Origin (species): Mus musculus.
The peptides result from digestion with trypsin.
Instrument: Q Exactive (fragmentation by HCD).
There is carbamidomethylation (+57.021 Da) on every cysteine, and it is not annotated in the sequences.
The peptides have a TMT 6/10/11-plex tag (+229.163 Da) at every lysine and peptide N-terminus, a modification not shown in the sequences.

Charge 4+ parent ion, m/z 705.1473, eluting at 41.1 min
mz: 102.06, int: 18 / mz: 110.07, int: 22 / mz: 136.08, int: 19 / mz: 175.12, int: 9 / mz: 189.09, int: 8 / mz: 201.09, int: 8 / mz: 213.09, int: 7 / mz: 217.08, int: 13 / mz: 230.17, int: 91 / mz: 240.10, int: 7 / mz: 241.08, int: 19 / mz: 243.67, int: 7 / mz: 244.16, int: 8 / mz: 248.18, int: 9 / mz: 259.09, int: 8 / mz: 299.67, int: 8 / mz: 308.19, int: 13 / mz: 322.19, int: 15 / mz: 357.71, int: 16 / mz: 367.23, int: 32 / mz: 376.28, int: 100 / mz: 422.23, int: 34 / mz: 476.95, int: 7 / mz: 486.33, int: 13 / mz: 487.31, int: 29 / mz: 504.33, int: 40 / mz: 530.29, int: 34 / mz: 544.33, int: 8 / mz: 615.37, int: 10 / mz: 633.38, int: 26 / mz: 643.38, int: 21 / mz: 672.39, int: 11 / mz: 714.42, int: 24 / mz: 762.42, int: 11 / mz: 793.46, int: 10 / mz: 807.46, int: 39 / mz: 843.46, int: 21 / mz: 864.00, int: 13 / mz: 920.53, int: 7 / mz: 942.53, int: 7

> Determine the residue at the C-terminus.
K, lysine.

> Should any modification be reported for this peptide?
No modifications to list.

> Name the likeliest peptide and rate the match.
HYLAEVQKGEILSEEEQK (prob. 0.99)

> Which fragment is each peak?
y1 = 376.28; y2 = 504.33; y3 = 633.38; y4 = 762.42; b1 = 367.23; b2 = 530.29; b3 = 643.38; b3^2 = 322.19; b4 = 714.42; b4^2 = 357.71; b5 = 843.46; b5^2 = 422.23; b6 = 942.53; b10^2 = 807.46; b11^2 = 864.00; b12^2 = 920.53; y2-H2O = 486.33; y2-NH3 = 487.31; y2-NH3^2 = 244.16; y3-H2O = 615.37; internal SE-CO = 189.09; internal AE = 201.09; internal SE = 217.08; internal EE-H2O = 241.08; internal EE = 259.09; internal KGE = 544.33; internal QKGE = 672.39; imm E = 102.06; imm H = 110.07; imm Y = 136.08; cleaved tag = 230.17

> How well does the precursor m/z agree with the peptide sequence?
The computed m/z is 705.1455; the error is therefore +2.6 ppm.

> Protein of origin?
Choline/ethanolamine kinase (Chkb, O55229), residues 315 to 332.

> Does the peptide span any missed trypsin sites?
Yes, 1: after K8.